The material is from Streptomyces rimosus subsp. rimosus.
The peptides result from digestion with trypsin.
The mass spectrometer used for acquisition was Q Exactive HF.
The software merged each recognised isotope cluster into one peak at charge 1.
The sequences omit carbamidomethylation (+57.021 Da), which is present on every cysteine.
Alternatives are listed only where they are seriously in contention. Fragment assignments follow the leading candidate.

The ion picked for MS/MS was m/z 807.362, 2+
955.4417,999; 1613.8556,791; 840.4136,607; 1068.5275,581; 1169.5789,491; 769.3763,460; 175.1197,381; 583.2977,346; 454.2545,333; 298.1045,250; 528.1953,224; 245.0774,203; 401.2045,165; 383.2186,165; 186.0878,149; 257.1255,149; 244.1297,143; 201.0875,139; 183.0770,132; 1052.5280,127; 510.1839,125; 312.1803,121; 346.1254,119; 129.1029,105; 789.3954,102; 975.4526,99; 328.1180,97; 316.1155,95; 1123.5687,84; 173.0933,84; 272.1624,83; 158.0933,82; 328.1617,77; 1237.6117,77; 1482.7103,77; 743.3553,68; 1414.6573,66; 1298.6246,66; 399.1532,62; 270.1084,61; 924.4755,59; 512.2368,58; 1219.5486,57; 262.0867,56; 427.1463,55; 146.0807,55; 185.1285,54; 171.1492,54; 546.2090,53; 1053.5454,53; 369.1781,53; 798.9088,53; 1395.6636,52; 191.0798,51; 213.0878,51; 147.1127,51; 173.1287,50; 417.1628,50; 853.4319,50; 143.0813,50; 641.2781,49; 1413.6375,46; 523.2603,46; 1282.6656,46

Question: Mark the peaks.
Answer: 955.4417 [y8] | 840.4136 [y7] | 1068.5275 [y9] | 1169.5789 [y10] | 769.3763 [y6] | 175.1197 [y1] | 583.2977 [y5] | 454.2545 [y4] | 298.1045 [b3-H2O] | 528.1953 [b5-H2O] | 245.0774 [int. DE] | 401.2045 [int. TLDA] | 383.2186 [y3] | 201.0875 [b2] | 183.0770 [b2-H2O] | 312.1803 [y2] | 346.1254 [int. DET] | 328.1180 [int. DET-H2O] | 316.1155 [b3] | 173.0933 [a2] | 158.0933 [y1-NH3] | 1298.6246 [y11] | 427.1463 [b4-H2O] | 546.2090 [b5] | 417.1628 [int. ADET] | 143.0813 [int. AA] | 641.2781 [b6-H2O] | 1413.6375 [y12]

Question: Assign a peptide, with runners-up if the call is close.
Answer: EADETLDAWEAAHR (high, 99%)

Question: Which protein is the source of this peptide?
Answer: Putative 4-hydroxy-4-methyl-2-oxoglutarate aldolase (proA1, A0ABY3YV74), residues 182 to 195.

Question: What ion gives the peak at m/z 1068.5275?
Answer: m/z 1068.5275 is identified as y9, representing the last 9 residues (LDAWEAAHR), charge 1+.